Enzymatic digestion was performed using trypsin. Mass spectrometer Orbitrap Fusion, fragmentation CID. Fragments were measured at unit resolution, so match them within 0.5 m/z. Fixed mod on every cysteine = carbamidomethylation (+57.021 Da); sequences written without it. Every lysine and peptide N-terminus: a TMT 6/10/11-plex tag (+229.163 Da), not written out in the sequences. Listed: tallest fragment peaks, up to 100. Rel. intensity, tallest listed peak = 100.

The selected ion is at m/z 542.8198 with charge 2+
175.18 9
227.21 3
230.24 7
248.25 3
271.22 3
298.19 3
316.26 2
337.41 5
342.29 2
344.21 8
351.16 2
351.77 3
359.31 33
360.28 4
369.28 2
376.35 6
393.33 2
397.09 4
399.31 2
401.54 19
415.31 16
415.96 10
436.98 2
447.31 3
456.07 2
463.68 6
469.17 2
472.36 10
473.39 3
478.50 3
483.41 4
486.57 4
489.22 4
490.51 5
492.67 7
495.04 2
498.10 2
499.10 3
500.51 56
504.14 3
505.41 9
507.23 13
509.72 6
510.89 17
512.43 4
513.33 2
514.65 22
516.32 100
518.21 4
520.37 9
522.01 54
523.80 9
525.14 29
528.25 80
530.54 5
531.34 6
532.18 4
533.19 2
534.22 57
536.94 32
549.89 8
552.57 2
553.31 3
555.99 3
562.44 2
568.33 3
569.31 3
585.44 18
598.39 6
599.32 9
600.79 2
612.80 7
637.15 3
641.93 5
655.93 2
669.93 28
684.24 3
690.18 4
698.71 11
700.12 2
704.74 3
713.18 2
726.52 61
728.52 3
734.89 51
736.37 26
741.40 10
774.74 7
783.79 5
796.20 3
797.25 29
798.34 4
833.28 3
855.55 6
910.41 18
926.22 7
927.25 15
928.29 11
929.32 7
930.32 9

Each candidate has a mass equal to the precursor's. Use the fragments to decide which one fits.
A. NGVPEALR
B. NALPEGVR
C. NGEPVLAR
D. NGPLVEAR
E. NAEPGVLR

The answer is A, NGVPEALR. Count the b and y ions that match: 12 for A, 8 for B, 10 for C, 8 for D and 9 for E.

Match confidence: 99%
Peak labels: y1 175.18, y2-NH3 271.22, a1 316.26, y3-NH3 342.29, b1 344.21, y3 359.31, y3 iso1 360.28, b2 401.54, a3 472.36, b3-NH3 483.41, b3 500.51, precursor-H2O^2 534.22, y5 585.44, b5 726.52, y7 741.40, b7 910.41